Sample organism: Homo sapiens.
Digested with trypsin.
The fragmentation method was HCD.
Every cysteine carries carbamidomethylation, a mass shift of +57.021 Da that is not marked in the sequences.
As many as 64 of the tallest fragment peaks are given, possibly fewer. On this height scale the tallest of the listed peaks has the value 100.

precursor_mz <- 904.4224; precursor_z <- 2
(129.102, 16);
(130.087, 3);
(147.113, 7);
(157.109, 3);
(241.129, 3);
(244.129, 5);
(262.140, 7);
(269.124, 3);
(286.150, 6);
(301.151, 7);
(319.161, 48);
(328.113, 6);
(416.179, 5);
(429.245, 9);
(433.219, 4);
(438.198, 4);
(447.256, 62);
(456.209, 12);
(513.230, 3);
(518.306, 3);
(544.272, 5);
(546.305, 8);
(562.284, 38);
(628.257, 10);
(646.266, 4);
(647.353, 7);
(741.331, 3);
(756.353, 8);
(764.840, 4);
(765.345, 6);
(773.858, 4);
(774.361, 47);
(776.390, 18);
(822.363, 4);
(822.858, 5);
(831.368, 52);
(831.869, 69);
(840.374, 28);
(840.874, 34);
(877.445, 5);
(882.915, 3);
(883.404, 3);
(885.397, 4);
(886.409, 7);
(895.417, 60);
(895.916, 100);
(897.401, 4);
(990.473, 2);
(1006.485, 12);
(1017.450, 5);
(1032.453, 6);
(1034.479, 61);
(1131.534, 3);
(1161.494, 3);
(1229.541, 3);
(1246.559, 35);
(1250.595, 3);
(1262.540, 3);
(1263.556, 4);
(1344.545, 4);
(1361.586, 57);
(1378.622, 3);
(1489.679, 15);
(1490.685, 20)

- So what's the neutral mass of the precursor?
  That works out to 1806.830 Da: (m/z − 1.00728) × 2.

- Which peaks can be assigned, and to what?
  y1 147.113
y2 262.140
y3 319.161
y4 447.256
y5 562.284
y7 774.361
y9 1032.453
y10 1161.494
y11 1262.540
b2 286.150
b3 433.219
b4 546.305
b5 647.353
b6 776.390
b8 1034.479
b9 1131.534
b10 1246.559
b11 1361.586
b12 1489.679
b13++ 773.858
b14++ 831.368
y1-H2O 129.102
y1-NH3 130.087
y2-H2O 244.129
y3-H2O 301.151
y4-H2O 429.245
y5-H2O 544.272
y7-H2O 756.353
y8-H2O 885.397
b2-NH3 269.124
b8-NH3 1017.450
b10-NH3 1229.541
b13-NH3++ 765.345
b14-H2O++ 822.363
b14-NH3++ 822.858
a4 518.306
a8 1006.485
prec-H2O++ 895.417
prec-NH3++ 895.916
PDD internal 328.113
DDKG internal 416.179
PDDK internal 456.209
PDDKG internal 513.230
PDDKGD internal 628.257
b14++ isotope 831.869
b12 isotope 1490.685

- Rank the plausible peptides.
  REFLTEEEPDDKGDK [0.99]

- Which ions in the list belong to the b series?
  b2, b3, b4, b5, b6, b8, b9, b10, b11, b12, b13 and b14.